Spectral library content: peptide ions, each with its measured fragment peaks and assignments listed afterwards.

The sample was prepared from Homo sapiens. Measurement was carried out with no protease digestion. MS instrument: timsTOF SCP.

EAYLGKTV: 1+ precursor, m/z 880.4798
```
(270.123 : 3)
(278.157 : 4)
(299.210 : 10) [LGK internal]
(346.141 : 4)
(347.142 : 6)
(347.227 : 4) [y3+]
(348.396 : 4)
(364.152 : 34) [b3+]
(371.200 : 5)
(376.155 : 5)
(386.246 : 4) [y4-H2O+]
(398.287 : 3)
(404.251 : 35) [y4+]
(449.246 : 3) [a4+]
(459.229 : 19) [b4-H2O+]
(462.270 : 9) [YLGK internal]
(477.235 : 21) [b4+]
(488.254 : 5)
(499.320 : 4) [y5-H2O+]
(500.290 : 6)
(506.259 : 14) [a5+]
(507.270 : 8) [a5+ 13C]
(516.248 : 7) [b5-H2O+]
(517.333 : 27) [y5+]
(529.305 : 4)
(534.251 : 19) [b5+]
(535.263 : 5) [b5+ 13C]
(563.321 : 16)
(577.292 : 4)
(579.289 : 4)
(600.281 : 4)
(611.368 : 5)
(634.358 : 5) [a6+]
(640.375 : 3)
(644.338 : 7) [b6-H2O+]
(646.359 : 6)
(662.349 : 47) [b6+]
(670.391 : 4)
(680.399 : 23) [y6+]
(696.394 : 6)
(702.356 : 10)
(718.383 : 5)
(723.307 : 6)
(735.413 : 4) [a7+]
(745.386 : 13) [b7-H2O+]
(748.350 : 4)
(751.401 : 4)
(763.401 : 100) [b7+]
(767.395 : 6)
(779.463 : 4)
(797.417 : 3)
(808.449 : 4)
(810.387 : 4)
(816.437 : 4)
(820.383 : 3)
(821.479 : 7)
(837.491 : 6)
(838.477 : 13)
(846.471 : 6)
(851.509 : 7)
(853.497 : 5)
(862.471 : 57) [prec-H2O+]
(865.481 : 7)
(882.885 : 6)
```
Estimated probability: 99%

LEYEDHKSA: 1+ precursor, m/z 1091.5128
```
(225.099 : 5)
(244.097 : 6)
(266.187 : 4)
(292.129 : 6)
(305.187 : 11) [y3+]
(354.195 : 6)
(364.123 : 4)
(371.215 : 11)
(422.162 : 6) [EYE internal]
(424.227 : 8) [y4-H2O+]
(442.242 : 36) [y4+]
(450.153 : 6)
(452.183 : 5)
(489.210 : 2)
(492.224 : 9)
(517.205 : 13)
(554.205 : 12)
(555.122 : 8)
(557.263 : 5) [y5+]
(588.238 : 12)
(592.286 : 10)
(612.281 : 7)
(615.283 : 11)
(637.237 : 9)
(650.294 : 11)
(674.242 : 11)
(674.306 : 8)
(686.302 : 12) [y6+]
(687.314 : 4) [y6+ 13C]
(716.347 : 11)
(759.328 : 89) [a6+]
(767.371 : 7)
(784.166 : 10)
(787.328 : 50) [b6+]
(788.761 : 6)
(804.347 : 9)
(849.381 : 51) [y7+]
(851.381 : 12)
(895.443 : 7)
(897.416 : 21) [b7-H2O+]
(915.426 : 100) [b7+]
(915.558 : 10)
(954.415 : 4)
(966.446 : 6)
(968.444 : 6)
(1002.468 : 46) [b8+]
(1006.550 : 8)
(1027.497 : 6)
(1055.489 : 10)
(1073.504 : 28) [prec-H2O+]
(1095.075 : 3)
(1097.988 : 2)
```
Estimated probability: 99%

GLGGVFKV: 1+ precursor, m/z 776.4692
```
(231.150 : 4)
(271.144 : 11)
(276.174 : 48)
(285.157 : 23) [b4+]
(296.112 : 6)
(320.181 : 5)
(330.184 : 8)
(333.196 : 8)
(338.217 : 10)
(356.234 : 25) [a5+]
(358.214 : 10)
(361.190 : 7) [GGVF internal]
(372.229 : 5)
(375.238 : 14) [y3-H2O+]
(376.234 : 5)
(384.224 : 58) [b5+]
(387.205 : 17)
(393.250 : 70) [y3+]
(394.260 : 6) [y3+ 13C]
(414.236 : 5)
(418.211 : 22)
(422.261 : 5)
(429.256 : 6)
(432.223 : 10)
(441.321 : 6)
(467.260 : 5)
(475.270 : 9)
(486.276 : 48)
(489.279 : 14)
(492.319 : 30) [y4+]
(495.054 : 6)
(496.260 : 4)
(500.354 : 6)
(503.299 : 100) [a6+]
(513.278 : 19) [b6-H2O+]
(531.294 : 36) [b6+]
(534.286 : 4)
(535.251 : 8)
(549.339 : 15) [y5+]
(550.212 : 7)
(559.369 : 12)
(561.296 : 11)
(565.671 : 7)
(567.370 : 5)
(606.366 : 59) [y6+]
(613.353 : 5)
(622.389 : 7)
(650.430 : 4)
(659.392 : 51) [b7+]
(674.278 : 6)
(677.401 : 24)
(679.397 : 4)
(688.336 : 6)
(693.363 : 12)
(700.245 : 5)
(719.452 : 15) [y7+]
(723.415 : 6)
(730.465 : 10)
(732.399 : 6)
(741.428 : 14)
(741.533 : 10)
(747.473 : 8)
(749.497 : 7)
(758.458 : 29) [prec-H2O+]
```
Estimated probability: 99%